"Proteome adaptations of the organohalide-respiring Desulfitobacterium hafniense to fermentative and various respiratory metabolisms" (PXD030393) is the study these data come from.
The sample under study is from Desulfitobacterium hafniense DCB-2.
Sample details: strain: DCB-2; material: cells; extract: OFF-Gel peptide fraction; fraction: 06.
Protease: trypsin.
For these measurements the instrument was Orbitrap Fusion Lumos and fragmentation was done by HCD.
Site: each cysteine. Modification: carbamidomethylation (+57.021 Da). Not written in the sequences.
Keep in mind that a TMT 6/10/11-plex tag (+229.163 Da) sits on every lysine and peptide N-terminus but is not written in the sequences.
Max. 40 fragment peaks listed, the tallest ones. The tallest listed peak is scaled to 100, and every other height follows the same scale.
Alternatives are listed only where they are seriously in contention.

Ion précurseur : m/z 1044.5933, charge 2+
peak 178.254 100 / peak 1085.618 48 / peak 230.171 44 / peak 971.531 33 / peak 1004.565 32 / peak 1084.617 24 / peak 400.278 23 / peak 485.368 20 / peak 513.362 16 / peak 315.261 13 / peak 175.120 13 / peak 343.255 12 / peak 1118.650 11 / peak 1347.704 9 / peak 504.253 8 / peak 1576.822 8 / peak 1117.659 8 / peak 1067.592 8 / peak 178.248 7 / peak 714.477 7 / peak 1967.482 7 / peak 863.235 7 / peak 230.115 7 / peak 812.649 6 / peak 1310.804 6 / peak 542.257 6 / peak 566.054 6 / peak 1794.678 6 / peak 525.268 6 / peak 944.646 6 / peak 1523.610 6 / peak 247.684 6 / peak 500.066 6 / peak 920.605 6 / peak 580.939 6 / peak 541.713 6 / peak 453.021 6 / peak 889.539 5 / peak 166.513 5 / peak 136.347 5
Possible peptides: {"LGITQFDIPVGTLSGGQR": "fairly confident, 90%"}
Formula: C90[13C]4H155N24[15N]O28
Calculated mass: 2087.1578 Da
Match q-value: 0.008
Protein match: ABC transporter related (Dhaf_3220, B8G1I7)
Position in protein: 147-164
Species: Desulfitobacterium hafniense
Annotated peaks:
- y1, 175.120
- tag ion, 230.171
- a1, 315.261
- b1, 343.255
- b2, 400.278
- a3, 485.368
- y5, 504.253
- b3, 513.362
- b6, 889.539
- y10, 971.531
- b7, 1004.565
- y11-17, 1067.592
- y11, 1084.617
- b8, 1117.659